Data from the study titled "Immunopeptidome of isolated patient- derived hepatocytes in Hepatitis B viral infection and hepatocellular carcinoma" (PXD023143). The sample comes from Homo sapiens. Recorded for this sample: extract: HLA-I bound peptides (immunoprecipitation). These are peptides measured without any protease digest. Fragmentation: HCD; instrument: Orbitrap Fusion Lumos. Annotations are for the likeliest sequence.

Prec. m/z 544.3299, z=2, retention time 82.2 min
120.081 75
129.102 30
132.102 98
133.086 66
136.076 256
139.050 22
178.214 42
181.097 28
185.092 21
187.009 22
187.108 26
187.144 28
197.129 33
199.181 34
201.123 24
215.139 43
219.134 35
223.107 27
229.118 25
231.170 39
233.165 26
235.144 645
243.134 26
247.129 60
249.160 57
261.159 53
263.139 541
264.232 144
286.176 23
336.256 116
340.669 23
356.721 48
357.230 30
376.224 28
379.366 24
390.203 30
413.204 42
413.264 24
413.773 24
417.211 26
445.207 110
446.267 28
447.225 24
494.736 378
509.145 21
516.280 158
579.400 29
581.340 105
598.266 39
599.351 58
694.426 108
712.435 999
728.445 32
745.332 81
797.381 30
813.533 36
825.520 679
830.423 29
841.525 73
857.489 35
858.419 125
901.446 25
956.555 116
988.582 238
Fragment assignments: y1 +I 132.102, y2 +D 247.129, y6 712.435, y6++ 356.721, y7 +L 825.520, y7++ 413.264, y8 +Y 988.582, b2 +VY 263.139, b3 +L 376.224, b6 +PRV 728.445, b7 +L 841.525, b8 +D 956.555, y2-H2O 229.118, y6-H2O 694.426, a2 235.144, a7 813.533, int. PRVLD 581.340, Imm-Y 136.076
Proposed peptide: VYLPRVLDI
Estimated probability: 99%
PTMs: none
Backbone bonds with an ion: 6 of 8
Measured neutral mass: 1086.645 Da
Stretches of unproven order: P4-V6